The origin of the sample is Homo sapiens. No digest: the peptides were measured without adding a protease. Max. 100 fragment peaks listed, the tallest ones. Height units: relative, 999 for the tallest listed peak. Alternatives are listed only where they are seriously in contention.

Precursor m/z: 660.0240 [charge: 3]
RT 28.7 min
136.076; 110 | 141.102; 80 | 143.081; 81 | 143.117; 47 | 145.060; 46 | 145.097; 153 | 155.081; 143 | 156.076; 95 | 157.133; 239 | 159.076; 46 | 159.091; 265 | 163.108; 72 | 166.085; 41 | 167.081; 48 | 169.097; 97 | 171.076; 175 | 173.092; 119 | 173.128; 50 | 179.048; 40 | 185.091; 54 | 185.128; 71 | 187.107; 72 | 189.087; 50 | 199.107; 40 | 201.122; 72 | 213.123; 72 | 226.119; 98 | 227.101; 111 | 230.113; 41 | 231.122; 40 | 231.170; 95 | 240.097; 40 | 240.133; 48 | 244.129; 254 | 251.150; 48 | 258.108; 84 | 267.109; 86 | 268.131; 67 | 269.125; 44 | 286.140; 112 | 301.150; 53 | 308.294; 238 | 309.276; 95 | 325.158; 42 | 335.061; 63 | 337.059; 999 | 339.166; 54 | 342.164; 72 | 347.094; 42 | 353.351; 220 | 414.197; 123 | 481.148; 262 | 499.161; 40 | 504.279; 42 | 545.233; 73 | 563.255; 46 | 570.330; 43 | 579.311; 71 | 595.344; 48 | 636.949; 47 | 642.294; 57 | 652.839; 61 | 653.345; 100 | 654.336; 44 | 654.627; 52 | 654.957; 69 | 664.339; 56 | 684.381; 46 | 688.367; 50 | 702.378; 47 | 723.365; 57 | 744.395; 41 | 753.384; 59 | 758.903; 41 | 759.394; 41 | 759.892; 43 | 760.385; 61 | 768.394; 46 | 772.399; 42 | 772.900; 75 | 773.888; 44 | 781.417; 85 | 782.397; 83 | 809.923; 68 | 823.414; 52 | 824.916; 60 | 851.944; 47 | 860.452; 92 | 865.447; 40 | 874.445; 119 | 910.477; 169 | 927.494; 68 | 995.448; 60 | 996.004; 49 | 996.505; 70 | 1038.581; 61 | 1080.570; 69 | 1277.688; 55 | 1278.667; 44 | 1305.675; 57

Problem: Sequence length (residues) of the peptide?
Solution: Number of residues: 18.

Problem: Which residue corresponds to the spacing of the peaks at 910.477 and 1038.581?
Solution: Taking the difference yields 128.104, in agreement with lysine (K), residue mass 128.095.

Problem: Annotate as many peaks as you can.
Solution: 231.170 y2 | 185.128 b2 | 570.330 b5 | 684.381 b7 | 781.417 b8 | 910.477 b9 | 1038.581 b10 | 652.839 b12(2+) | 702.378 b13(2+) | 874.445 b16(2+) | 824.916 y15-NH3(2+) | 579.311 b11-H2O(2+) | 744.395 b14-NH3(2+) | 772.399 b15-H2O(2+) | 772.900 b15-NH3(2+) | 865.447 b16-H2O(2+) | 157.133 a2 | 654.336 precursor-NH3(3+) | 159.091 immonium W

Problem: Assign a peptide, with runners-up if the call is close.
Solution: AIQTRGGPEKHEVTGWVL
Certainty: confident, 99%

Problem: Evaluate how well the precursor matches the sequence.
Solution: That is an error of +3.5 ppm, since the calculated m/z is 660.0217.

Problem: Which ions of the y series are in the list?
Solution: y2.